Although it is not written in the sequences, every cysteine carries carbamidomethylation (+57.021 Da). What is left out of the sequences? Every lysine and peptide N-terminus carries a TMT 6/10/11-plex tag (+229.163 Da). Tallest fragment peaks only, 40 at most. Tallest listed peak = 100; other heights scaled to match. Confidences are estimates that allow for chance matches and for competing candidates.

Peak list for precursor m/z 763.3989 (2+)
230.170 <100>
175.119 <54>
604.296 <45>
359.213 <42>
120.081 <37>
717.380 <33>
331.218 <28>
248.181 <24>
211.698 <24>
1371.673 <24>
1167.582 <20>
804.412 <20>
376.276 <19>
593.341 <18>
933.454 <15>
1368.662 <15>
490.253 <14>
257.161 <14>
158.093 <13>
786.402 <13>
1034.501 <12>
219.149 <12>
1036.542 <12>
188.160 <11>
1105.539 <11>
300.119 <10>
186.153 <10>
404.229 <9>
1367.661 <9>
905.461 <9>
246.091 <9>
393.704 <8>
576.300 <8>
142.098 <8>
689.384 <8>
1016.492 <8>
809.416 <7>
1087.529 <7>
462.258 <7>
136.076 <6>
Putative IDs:
- EMNLSETAFVR, secure
Theoretical neutral mass: 1524.7809 Da
Error: +1.5 ppm
Intensity explained: 76%
Backbone bonds with an ion: 9 of 10
Protein's organism: Mus musculus
Neutral mass: 1524.783 Da
Peak labels: 120.08 [immonium F]; 158.09 [y1-17]; 175.12 [y1]; 230.17 [tag ion]; 246.09 [internal-MN]; 257.16 [y2-17]; 331.22 [a1]; 359.21 [b1]; 404.23 [y3-17]; 462.26 [a2]; 490.25 [b2]; 576.30 [a3]; 593.34 [y5]; 604.30 [b3]; 689.38 [a4]; 717.38 [b4]; 786.40 [b5-18]; 804.41 [b5]; 809.42 [y7]; 905.46 [a6]; 933.45 [b6]; 1016.49 [b7-18]; 1034.50 [b7]; 1036.54 [y9]; 1087.53 [b8-18]; 1105.54 [b8]; 1167.58 [y10]

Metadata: This sample is of Mus musculus origin. Conditions of this sample: material: liver. Proteolysis: trypsin. The spectra were recorded on Q Exactive HF.